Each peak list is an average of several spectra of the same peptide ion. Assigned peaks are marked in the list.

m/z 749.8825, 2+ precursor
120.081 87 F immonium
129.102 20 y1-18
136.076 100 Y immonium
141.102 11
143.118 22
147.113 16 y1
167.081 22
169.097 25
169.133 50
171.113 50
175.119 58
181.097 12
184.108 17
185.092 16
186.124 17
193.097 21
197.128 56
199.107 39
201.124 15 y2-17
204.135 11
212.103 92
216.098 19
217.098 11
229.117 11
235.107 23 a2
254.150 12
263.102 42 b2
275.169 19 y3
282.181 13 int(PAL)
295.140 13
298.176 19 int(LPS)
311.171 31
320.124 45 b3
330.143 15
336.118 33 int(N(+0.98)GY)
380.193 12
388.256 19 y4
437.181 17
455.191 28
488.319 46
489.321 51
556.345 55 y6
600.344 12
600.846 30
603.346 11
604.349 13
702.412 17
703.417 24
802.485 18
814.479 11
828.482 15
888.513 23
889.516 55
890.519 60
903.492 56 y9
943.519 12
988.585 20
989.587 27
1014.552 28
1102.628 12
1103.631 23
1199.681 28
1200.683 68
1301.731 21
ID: FN(+0.98)GYLPSYPALGAK
Confidence in the match: 99%
Backbone bonds with an ion: 7 of 13

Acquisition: The specimen is from Escherichia coli. The fragmentation method was HCD.